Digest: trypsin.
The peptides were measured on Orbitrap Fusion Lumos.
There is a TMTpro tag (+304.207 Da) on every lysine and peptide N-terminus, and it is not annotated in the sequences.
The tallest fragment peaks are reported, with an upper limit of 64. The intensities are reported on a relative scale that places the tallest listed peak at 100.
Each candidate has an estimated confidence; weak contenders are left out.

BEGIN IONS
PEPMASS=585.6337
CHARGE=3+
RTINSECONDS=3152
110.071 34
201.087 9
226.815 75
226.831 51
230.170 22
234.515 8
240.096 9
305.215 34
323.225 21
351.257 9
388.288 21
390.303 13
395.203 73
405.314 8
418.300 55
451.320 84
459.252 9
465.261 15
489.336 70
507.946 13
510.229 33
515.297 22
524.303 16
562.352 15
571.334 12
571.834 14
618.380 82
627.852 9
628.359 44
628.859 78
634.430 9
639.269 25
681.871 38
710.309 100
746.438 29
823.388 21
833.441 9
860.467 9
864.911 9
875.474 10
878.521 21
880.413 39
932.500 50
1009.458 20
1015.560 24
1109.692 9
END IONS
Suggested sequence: IAEQEGIAEDGYR (prob. 99%)
Modifications: only the fixed ones
Chemical formula: C69[13C]7H120N18[15N]2O27
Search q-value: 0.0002
Precursor neutral mass: 1753.879 Da
Fragment annotation: y3 = 395.203 | y4 = 510.229 | y5 = 639.269 | y6 = 710.309 | y7 = 823.388 | y8 = 880.413 | y9 = 1009.458 | b1 = 418.300 | b2 = 489.336 | b3 = 618.380 | b4 = 746.438 | b5 = 875.474 | b6 = 932.500 | a1 = 390.303 | AE internal = 201.087 | whole tag = 305.215